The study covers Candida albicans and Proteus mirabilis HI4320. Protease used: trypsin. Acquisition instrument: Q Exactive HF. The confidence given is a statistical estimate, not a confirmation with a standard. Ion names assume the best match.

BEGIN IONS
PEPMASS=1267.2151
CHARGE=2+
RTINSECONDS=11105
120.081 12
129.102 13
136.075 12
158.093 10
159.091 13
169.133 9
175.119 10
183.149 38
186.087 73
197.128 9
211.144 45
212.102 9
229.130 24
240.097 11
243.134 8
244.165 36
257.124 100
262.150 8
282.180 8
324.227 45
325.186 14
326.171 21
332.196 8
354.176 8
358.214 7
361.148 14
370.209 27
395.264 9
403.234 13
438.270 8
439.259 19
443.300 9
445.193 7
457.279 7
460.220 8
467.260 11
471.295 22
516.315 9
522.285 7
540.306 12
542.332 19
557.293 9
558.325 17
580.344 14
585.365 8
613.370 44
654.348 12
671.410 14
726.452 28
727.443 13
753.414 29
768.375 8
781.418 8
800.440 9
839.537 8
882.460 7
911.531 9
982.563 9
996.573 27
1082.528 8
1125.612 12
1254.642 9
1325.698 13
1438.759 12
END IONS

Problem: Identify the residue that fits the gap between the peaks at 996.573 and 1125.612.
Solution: The observed gap, 129.039, agrees with the residue mass of glutamate (E), 129.043.

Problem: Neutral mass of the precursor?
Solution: 2532.416 Da; that is (m/z − 1.00728) times 2.

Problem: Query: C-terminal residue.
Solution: K, that is, lysine.

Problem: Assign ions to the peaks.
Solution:
imm F	120.081
y1-H2O	129.102
a2	158.093
internal-PV-CO	169.133
internal-LP-CO	183.149
b2	186.087
internal-PV	197.128
internal-LP	211.144
a3	229.130
b3-NH3	240.097
internal-EL	243.134
y2	244.165
b3	257.124
internal-ALP	282.180
internal-LPI	324.227
internal-EPV	326.171
internal-LFA	332.196
b4	370.209
internal-ALPI	395.264
internal-LFAA	403.234
y4	457.279
b5	467.260
internal-PILF	471.295
y5-H2O	540.306
internal-PILFA	542.332
y5	558.325
b6	580.344
internal-PILFAA	613.370
y12-H2O++	654.348
y6	671.410
y7	800.440
b9	911.531
b10	982.563
y9	996.573
y10	1125.612
y11	1254.642
y12	1325.698
y13	1438.759

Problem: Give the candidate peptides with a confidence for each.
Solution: NAALPILFAAILAEEPVELTNVPK (confidence 99%)

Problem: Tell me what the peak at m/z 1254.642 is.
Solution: Identity of m/z 1254.642: y11 - the last 11 residues (EEPVELTNVPK), charge 1+.

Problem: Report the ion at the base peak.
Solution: Assignment for m/z 257.124: b3, i.e. the first 3 residues (NAA), charge 1+.

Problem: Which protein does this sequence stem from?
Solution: UDP-N-acetylglucosamine 1-carboxyvinyltransferase (murA, B4EXL1, Proteus mirabilis), residues 23 to 46.